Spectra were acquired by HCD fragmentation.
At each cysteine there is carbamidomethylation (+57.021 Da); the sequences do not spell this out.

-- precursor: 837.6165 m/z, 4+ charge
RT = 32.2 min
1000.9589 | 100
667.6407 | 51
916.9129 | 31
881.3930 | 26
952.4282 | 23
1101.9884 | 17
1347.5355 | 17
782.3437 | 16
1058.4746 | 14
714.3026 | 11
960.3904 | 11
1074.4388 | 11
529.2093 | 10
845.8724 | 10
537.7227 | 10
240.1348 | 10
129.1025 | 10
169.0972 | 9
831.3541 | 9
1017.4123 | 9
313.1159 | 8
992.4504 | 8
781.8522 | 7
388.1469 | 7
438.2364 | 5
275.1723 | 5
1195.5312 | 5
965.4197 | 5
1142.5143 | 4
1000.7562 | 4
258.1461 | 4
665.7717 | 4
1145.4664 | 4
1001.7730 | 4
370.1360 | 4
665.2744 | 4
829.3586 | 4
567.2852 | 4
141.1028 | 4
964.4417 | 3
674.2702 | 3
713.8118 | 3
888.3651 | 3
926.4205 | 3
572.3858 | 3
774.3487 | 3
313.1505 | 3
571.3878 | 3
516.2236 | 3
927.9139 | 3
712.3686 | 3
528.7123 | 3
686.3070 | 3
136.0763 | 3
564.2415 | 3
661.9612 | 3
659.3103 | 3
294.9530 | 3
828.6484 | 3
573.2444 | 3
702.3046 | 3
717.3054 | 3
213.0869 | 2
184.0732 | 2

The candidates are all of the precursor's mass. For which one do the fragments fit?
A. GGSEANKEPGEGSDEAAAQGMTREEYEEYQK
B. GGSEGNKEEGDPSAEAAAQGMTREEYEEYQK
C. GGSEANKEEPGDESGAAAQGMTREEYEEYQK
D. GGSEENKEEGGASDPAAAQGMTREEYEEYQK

Choose D, GGSEENKEEGGASDPAAAQGMTREEYEEYQK. Matched b and y ions stand at 10 for A, 12 for B, 10 for C and 24 for D.

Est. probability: 0.99
Explained peaks:
129.1025 y1-H2O
136.0763 imm Y
141.1028 int. PA-CO
169.0972 int. PA
184.0732 b3-H2O
213.0869 int. DP
240.1348 int. PAA
258.1461 y2-NH3
275.1723 y2
313.1159 b4-H2O
438.2364 y3
528.7123 b11-H2O^2
529.2093 b11-NH3^2
537.7227 b11^2
564.2415 y13^3
567.2852 y4
573.2444 b12^2
665.2744 b14-H2O^2
665.7717 b14-H2O^2+i
667.6407 y17^3
674.2702 b14^2
702.3046 b7
781.8522 y12^2
829.3586 b18^2
831.3541 b8
845.8724 y13^2
881.3930 y14^2
916.9129 y15^2
952.4282 y16^2
960.3904 b9
992.4504 y17-NH3^2
1000.9589 y17^2
1017.4123 b10
1058.4746 y18^2
1074.4388 b11
1101.9884 y19^2
1145.4664 b12
1347.5355 b14